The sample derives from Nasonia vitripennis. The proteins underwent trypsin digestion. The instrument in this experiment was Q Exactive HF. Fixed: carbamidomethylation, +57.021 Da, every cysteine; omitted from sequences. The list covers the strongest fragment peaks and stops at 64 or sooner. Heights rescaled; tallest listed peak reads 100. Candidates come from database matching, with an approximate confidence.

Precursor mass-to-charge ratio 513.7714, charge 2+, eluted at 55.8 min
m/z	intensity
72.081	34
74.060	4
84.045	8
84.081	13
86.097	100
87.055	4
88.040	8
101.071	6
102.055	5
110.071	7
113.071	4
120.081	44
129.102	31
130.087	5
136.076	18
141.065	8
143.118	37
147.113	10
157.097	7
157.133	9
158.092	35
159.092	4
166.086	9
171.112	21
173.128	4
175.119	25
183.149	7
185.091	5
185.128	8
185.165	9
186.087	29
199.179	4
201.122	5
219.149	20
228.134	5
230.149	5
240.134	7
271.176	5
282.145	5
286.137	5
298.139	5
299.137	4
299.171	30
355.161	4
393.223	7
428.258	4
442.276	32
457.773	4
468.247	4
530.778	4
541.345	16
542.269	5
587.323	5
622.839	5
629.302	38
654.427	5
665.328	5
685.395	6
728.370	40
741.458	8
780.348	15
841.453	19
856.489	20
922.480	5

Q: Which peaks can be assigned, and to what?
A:
175.12: y1
542.27: y4
629.30: y5
728.37: y6
841.45: y7
186.09: b2
299.17: b3
282.15: b3-17
468.25: b5-17
87.06: a1
158.09: a2
271.18: a3
157.13: internal-AL-28
185.13: internal-AL
72.08: immonium V
86.10: immonium L/I
120.08: immonium F
136.08: immonium Y

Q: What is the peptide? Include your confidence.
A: NALVSFGYR 99%
Probable second peptide in the scan: AVDSLVPIGR (2+), giving b2 171.11, b3 286.14, y4 442.28, y5 541.35, y6 654.43, y7 741.46, y8 856.49